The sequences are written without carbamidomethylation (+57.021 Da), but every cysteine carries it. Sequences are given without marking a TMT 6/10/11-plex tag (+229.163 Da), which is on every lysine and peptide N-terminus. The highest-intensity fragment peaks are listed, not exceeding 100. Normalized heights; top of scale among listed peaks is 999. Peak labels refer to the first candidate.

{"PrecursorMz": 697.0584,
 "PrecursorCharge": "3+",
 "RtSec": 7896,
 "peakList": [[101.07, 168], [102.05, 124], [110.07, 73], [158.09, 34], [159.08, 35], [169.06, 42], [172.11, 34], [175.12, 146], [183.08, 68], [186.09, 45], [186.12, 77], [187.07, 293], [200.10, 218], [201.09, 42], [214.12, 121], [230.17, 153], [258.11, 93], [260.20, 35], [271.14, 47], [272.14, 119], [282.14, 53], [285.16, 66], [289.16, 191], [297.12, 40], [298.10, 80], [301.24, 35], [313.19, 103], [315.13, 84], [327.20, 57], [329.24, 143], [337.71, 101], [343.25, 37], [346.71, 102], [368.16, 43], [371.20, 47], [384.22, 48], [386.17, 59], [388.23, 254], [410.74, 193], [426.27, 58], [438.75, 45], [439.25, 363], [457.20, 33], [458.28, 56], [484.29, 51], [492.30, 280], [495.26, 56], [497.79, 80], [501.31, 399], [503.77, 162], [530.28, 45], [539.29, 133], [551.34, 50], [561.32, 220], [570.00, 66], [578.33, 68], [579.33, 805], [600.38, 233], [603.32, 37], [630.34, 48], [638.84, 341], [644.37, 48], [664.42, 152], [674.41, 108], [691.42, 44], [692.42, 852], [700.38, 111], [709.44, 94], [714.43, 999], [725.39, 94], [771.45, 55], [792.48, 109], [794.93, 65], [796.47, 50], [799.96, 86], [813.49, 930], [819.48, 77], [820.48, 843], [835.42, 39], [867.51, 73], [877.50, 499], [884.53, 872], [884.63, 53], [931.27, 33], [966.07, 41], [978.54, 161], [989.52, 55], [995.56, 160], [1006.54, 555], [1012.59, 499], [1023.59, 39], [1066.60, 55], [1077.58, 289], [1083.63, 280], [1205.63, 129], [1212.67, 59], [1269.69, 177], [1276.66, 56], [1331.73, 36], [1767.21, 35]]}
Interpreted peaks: y1+ (175.12); y2+ (289.16); y3+ (388.23); y4+ (501.31); y5+ (600.38); y6+ (714.43); y7+ (813.49); y8+ (884.53); y9+ (1012.59); y10+ (1083.63); y11+ (1212.67); y12+ (1269.69); b1+ (329.24); b2+ (492.30); b3+ (579.33); b4+ (692.42); b5+ (820.48); b6+ (877.50); b7+ (1006.54); b8+ (1077.58); b9+ (1205.63); b10+ (1276.66); y1-NH3+ (158.09); y2-NH3+ (272.14); y3-NH3+ (371.20); y4-NH3+ (484.29); y7-NH3+ (796.47); y8-NH3+ (867.51); y9-NH3+ (995.56); y10-NH3+ (1066.60); b3-H2O+ (561.32); b4-H2O+ (674.41); b7-NH3+ (989.52); a1+ (301.24); a3+ (551.34); a4+ (664.42); a5+ (792.48); a7+ (978.54); int. GE-CO (159.08); int. GE-H2O (169.06); int. AQ-CO (172.11); int. EA-H2O (183.08); int. QG (186.09); int. VN-CO (186.12); int. GE (187.07); int. AQ (200.10); int. EA (201.09); int. VN (214.12); int. GEA (258.11); int. AQA (271.14); int. AVN (285.16); int. QGE-H2O (297.12); int. VNV (313.19); int. QGE (315.13); int. NVL (327.20); int. AVNV (384.22); int. QGEA (386.17); int. VNVL (426.27); imm(Q) (101.07); imm(E) (102.05); whole tag (230.17)
Assignment: VYSLQGEAQAVNVLVNR
Est. probability: 99%
Modified residues: only the fixed ones; Elemental formula: C89[13C]4H154N25[15N]O28; Calculated mass: 2088.1530 Da; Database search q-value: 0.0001; Precursor neutral mass: 2088.153 Da; Order not fixed by the main ion series: none

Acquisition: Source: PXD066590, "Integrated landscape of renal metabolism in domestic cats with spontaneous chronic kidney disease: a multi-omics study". Sampled organism(s): Felis catus. Conditions of this sample: material: kidney medulla. The protein sample was treated with trypsin for digestion. Instrument used: Orbitrap Fusion Lumos.